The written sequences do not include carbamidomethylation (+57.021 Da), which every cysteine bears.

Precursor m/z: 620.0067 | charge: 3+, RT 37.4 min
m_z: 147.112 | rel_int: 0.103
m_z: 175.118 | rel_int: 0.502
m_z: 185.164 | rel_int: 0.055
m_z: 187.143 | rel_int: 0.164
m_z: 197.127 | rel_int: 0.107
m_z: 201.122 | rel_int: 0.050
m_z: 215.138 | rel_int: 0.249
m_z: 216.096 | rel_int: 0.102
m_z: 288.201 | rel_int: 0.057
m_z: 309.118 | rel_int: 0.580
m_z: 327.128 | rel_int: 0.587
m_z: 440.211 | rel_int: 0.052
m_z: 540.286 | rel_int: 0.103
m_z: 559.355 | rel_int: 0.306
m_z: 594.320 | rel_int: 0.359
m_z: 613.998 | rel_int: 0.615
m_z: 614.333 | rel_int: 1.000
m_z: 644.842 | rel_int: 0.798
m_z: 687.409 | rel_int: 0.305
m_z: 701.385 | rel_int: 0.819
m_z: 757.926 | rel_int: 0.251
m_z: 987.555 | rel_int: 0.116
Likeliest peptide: QSQILTAEGDKQSAILR
Confidence: 0.99
Elemental formula: C78H136N24O28; Calculated monoisotopic mass: 1856.9956 Da; Mass error: +1.4 ppm; Backbone bonds with an ion: 10 of 16; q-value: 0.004
Annotation: precursor-H2O+++ 13C 614.333, y13++ 701.385, y12++ 644.842, precursor-H2O+++ 613.998, b3-NH3+ 327.128, y1+ 175.118, y11++ 594.320, y5+ 559.355, y6+ 687.409, y14++ 757.926, LT internal 215.138, LT-CO internal 187.143, y9+ 987.555, LT-H2O internal 197.127, b2+ 216.096, y2+ 288.201, b4-NH3+ 440.211

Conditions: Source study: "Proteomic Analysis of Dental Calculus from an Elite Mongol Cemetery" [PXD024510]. Conditions of this sample: organism: Homo sapiens; material: dental calculus (archaeological); extract: SP3 protein extraction, trypsin digest. The sample was digested using trypsin. Instrument | Q Exactive.